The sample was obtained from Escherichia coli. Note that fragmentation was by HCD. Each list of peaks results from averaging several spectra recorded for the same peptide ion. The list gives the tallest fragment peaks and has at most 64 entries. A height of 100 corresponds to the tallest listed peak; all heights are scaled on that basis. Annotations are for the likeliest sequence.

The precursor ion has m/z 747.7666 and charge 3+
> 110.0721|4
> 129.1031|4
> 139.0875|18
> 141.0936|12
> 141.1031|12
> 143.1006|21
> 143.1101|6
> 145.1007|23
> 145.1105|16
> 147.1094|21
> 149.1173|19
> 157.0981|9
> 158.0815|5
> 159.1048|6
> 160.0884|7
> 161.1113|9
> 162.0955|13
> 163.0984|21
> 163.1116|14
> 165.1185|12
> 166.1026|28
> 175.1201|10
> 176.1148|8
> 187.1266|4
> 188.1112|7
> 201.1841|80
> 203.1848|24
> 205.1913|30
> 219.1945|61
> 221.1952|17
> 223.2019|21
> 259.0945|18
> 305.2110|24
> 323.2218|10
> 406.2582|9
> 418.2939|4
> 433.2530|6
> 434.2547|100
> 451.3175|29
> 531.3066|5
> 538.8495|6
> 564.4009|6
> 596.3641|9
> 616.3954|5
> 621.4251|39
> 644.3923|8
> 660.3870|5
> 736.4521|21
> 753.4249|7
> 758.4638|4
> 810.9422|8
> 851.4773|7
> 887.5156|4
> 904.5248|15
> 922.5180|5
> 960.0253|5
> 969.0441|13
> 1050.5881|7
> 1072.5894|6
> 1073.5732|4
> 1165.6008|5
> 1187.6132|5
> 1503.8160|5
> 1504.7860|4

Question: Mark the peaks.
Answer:
m/z 451.3175: y1
m/z 564.4009: y2
m/z 621.4251: y3
m/z 736.4521: y4
m/z 851.4773: y5
m/z 922.5180: y6
m/z 1165.6008: y8
m/z 904.5248: y11(2+)
m/z 434.2547: b1
m/z 531.3066: b2
m/z 644.3923: b3
m/z 538.8495: b4(2+)
m/z 660.3870: b6(2+)
m/z 753.4249: b8(2+)
m/z 810.9422: b9(2+)
m/z 406.2582: a1
m/z 616.3954: a3
m/z 305.2110: whole tag

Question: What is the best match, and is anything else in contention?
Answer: {"(itraq8)-EPIK(itraq8)NEAN(deam)N(deam)GLK(itraq8)": "95%", "(itraq8)-EPIK(itraq8)N(deam)EANN(deam)GLK(itraq8)": "5%"}
Positional isomers that this scan does not fully resolve.

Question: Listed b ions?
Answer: b1, b2, b3, b4, b6, b8 and b9.